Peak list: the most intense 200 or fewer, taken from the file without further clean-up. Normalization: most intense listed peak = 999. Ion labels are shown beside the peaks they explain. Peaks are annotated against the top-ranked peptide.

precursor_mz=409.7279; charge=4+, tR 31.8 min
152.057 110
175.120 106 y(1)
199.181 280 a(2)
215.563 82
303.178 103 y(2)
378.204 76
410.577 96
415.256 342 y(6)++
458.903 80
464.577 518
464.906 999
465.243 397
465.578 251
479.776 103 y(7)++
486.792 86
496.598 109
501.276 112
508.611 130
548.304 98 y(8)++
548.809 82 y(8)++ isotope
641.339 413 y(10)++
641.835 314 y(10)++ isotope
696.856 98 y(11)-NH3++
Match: IIQGEHEKRIEQR (very strong, 99%)
Modified residues: none
Chemical formula: C69H118N24O22
Calculated monoisotopic mass: 1634.8853 Da
Bonds covered: 6 of 12
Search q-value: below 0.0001
From protein: 3-oxoadipate CoA-succinyl transferase, alpha subunit (dxnG, Q5LNX1)
Residues: 214-226
Observed mass: 1634.882 Da
Order not fixed by the main ion series: I1-Q3, G4-E5, K8-E11

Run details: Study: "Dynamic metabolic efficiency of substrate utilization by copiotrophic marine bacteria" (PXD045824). Species in the dataset: Alteromonas macleodii and Ruegeria pomeroyi DSS-3. Experimental condition: strain: DSS-3; material: cells; medium: acetate. The proteins had been digested by trypsin. Spectrometer: Orbitrap Fusion.